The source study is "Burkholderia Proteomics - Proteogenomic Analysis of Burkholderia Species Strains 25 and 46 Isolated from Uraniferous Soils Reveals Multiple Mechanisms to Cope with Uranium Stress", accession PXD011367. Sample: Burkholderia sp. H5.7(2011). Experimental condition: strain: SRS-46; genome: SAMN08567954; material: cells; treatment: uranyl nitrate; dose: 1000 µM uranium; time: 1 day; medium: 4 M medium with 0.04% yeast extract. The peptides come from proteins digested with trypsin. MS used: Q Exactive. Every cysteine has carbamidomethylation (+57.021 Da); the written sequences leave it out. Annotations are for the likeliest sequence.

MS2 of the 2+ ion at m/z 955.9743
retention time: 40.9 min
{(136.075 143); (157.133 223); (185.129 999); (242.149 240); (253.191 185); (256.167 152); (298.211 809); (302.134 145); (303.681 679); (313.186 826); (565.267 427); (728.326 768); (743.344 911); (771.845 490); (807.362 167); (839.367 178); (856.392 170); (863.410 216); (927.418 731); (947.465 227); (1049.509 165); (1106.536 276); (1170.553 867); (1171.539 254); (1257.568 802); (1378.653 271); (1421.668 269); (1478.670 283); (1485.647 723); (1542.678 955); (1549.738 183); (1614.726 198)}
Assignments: 136.075 (Y immonium), 157.133 (a2), 185.129 (b2), 242.149 (int. IAG), 256.167 (int. AIA), 298.211 (b3), 313.186 (int. AIAG), 565.267 (y5), 728.326 (y6), 743.344 (y14 2+), 771.845 (y15 2+), 807.362 (y16 2+), 839.367 (y7-NH3), 856.392 (y7), 927.418 (y8), 947.465 (parent-NH3 2+), 1106.536 (y11-CH4SO), 1170.553 (y11), 1257.568 (y12), 1421.668 (y14-CH4SO), 1485.647 (y14), 1542.678 (y15)
Proposed peptide: IAIAGPMSGSVAQYGDM(ox)VK (prob. 99%)
Chemical formula: C82H135N21O27S2
Mass error: +3.3 ppm
Matched intensity: 81%
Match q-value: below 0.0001
Residues whose order the peaks leave open: I1-A2, P6-M7, G9-V11, G15-K19